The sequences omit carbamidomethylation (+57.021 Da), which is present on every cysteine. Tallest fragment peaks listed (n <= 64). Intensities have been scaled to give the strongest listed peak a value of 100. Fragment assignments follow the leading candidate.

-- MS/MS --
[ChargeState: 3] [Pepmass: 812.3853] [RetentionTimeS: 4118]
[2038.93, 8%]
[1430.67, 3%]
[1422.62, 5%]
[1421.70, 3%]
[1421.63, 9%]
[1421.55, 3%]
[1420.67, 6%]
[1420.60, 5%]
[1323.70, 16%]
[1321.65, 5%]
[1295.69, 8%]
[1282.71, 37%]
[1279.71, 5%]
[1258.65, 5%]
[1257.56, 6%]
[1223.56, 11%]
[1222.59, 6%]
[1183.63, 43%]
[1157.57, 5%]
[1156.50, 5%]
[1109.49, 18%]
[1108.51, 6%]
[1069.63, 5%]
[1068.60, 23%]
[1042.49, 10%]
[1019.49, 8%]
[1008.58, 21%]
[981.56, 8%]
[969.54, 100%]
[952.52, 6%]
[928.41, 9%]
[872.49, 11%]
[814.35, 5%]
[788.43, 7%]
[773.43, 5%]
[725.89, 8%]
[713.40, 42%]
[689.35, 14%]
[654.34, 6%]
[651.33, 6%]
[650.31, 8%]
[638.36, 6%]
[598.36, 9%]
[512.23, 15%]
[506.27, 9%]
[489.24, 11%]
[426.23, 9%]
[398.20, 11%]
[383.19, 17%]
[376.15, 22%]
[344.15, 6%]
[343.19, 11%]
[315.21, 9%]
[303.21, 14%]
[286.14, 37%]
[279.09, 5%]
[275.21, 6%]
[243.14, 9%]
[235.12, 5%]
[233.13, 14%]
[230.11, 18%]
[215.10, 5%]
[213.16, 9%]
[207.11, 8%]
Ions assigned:
ion	m/z
y2	275.21
y5	650.31
y7	928.41
y9	1156.50
y10	1257.56
y11	1420.60
b3	286.14
y8-H2O(2+)	512.23
Possible sequences:
1. AVDLPYDIQYTDIDYMEDKK (prob. 90%)
Chemical formula: C109H163N23O38S; Monoisotopic mass: 2434.1250 Da; Error: +3.7 ppm; Explained intensity: 12%; Bonds covered: 7 of 19; Measured neutral mass: 2434.134 Da

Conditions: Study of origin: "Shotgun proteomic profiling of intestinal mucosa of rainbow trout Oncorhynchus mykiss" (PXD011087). Species of origin: Oncorhynchus mykiss. Sample details: material: posterior intestinal mucosa; treatment: Yersinia ruckeri biotype 2 (A7959-11) bath exposure; time: 3 days post exposure; extract: FASP tryptic digest. Cleaved with trypsin. The instrument used was TripleTOF 5600.